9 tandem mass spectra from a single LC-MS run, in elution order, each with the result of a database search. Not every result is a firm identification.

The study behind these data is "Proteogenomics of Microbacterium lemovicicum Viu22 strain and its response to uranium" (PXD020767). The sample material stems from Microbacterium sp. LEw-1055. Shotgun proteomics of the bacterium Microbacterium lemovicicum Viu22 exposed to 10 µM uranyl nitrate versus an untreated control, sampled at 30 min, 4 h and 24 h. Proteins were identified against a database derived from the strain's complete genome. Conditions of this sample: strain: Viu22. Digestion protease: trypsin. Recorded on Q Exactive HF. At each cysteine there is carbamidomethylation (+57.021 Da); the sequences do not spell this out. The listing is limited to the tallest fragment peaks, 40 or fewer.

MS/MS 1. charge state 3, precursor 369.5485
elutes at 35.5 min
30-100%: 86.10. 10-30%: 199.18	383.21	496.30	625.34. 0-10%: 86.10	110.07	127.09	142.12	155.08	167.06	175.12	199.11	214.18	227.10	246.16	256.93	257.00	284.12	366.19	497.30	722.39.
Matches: {"IITGPEIHAR": "firm, 99%"}
Chemical formula: C49H83N15O14; Calculated mass: 1105.6244 Da; Backbone bonds with an ion: 6 of 9; Order not shown by the fragments: I1-G4
Peak identities: 86.10 Imm-L/I | 110.07 Imm-H | 127.09 int(GP-CO) | 155.08 int(GP) | 175.12 y1+ | 199.11 int(PE-CO) | 199.18 a2+ | 227.10 int(PE) | 246.16 y2+ | 284.12 int(GPE) | 366.19 y3-NH3+ | 383.21 y3+ | 496.30 y4+ | 625.34 y5+ | 722.39 y6+

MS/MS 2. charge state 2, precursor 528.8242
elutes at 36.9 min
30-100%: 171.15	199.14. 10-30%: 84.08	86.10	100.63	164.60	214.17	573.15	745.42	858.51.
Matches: {"VVLAERLEK": "good, 90%"}
Chemical formula: C47H85N13O14; Calculated mass: 1055.6339 Da; Backbone bonds with an ion: 2 of 8; Order not shown by the fragments: A4-K9
Peak identities: 84.08 Imm-K-NH3 | 86.10 Imm-L/I | 171.15 a2+ | 199.14 b2+ | 745.42 y6+ | 858.51 y7+

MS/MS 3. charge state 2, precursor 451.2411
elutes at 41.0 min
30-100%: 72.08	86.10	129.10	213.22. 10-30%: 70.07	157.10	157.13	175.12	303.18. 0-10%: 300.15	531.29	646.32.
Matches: {"GVVDIDGAR": "firm, 99%"}
Chemical formula: C37H64N12O14; Calculated mass: 900.4665 Da; Backbone bonds with an ion: 4 of 8; Order not shown by the fragments: G1-V2, D4-D6, G7-A8
Peak identities: 72.08 Imm-V | 86.10 Imm-L/I | 129.10 a2+ | 157.10 b2+ | 175.12 y1+ | 303.18 y3+ | 646.32 y6+

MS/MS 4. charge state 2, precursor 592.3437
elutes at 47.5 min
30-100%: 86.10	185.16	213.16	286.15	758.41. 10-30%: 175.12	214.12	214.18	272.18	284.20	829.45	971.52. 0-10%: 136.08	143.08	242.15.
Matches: {"LVAAAPSLASQR": "fair, 70%", "LVAAAPSIASQR": "speculative, 20%"}
The sequence fits with Ile and with Leu.
Peak identities, assuming the first: 86.10 Imm-L/I | 143.08 int(AA) | 175.12 y1+ | 185.16 a2+ | 213.16 b2+ | 214.12 int(AAA) | 242.15 int(VAA) | 284.20 b3+ | 286.15 y2-NH3+ | 758.41 y7+ | 829.45 y8+ | 971.52 y10+

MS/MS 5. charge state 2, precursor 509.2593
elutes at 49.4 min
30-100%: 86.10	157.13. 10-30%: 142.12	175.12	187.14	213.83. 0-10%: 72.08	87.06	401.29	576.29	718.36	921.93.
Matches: {"ALDAAGASWR": "good, 90%"}
Chemical formula: C44H68N14O14; Calculated mass: 1016.5039 Da; Backbone bonds with an ion: 3 of 9; Order not shown by the fragments: A1-D3, G6-W9
Peak identities: 86.10 Imm-L/I | 157.13 a2+ | 175.12 y1+ | 576.29 y5+ | 718.36 y7+

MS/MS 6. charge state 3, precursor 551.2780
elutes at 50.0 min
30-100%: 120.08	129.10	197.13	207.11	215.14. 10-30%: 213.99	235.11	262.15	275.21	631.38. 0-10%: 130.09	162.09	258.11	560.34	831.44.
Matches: {"ELSFETNEAAADVKK": "good, 90%"}
Chemical formula: C71H114N18O27; Calculated mass: 1650.8101 Da; Backbone bonds with an ion: 4 of 14; Order not shown by the fragments: E1-N7, E8-A9, A11-V13
Peak identities: 120.08 Imm-F | 129.10 y1-H2O+ | 130.09 y1-NH3+ | 207.11 int(SF-CO) | 215.14 a2+ | 235.11 int(SF) | 258.11 int(AAD) | 275.21 y2+ | 560.34 y5+ | 631.38 y6+ | 831.44 y8+

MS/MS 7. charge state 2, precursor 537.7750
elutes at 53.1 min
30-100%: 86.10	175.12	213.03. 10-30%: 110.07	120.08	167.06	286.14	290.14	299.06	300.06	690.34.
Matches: {"DGLVVVSDDR": "good, 90%"}
Chemical formula: C44H75N13O18; Calculated mass: 1073.5353 Da; Backbone bonds with an ion: 4 of 9; Order not shown by the fragments: D1-L3, V5-D8
Peak identities: 86.10 Imm-L/I | 175.12 y1+ | 286.14 b3+ | 290.14 y2+ | 690.34 y6+

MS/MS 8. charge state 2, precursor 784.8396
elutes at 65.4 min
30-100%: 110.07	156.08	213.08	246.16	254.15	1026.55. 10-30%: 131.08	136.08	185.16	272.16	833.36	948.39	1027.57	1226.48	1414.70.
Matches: {"ASLADYDLEDDDAR": "good, 90%"}
Chemical formula: C64H97N17O29; Calculated mass: 1567.6638 Da; Backbone bonds with an ion: 5 of 13; Order not shown by the fragments: A1-L3, D5-Y6, L8-D12, A13-R14
Peak identities: 131.08 a2+ | 136.08 Imm-Y | 246.16 y2+ | 254.15 b3-H2O+ | 272.16 b3+ | 833.36 y7+ | 948.39 y8+ | 1226.48 y10+

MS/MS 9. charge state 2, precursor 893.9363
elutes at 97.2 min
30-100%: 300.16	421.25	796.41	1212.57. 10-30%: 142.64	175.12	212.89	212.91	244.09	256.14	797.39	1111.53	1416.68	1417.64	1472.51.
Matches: {"IADAGFTSVEPYDFVR": "good, 90%"}
Chemical formula: C82H119N19O26; Calculated mass: 1785.8574 Da; Backbone bonds with an ion: 7 of 15; Order not shown by the fragments: I1-D3, G5-F6, S8-E10, P11-D13, F14-V15
Peak identities: 175.12 y1+ | 244.09 int(DAG) | 300.16 b3+ | 421.25 y3+ | 796.41 y6+ | 1111.53 y9+ | 1212.57 y10+ | 1416.68 y12+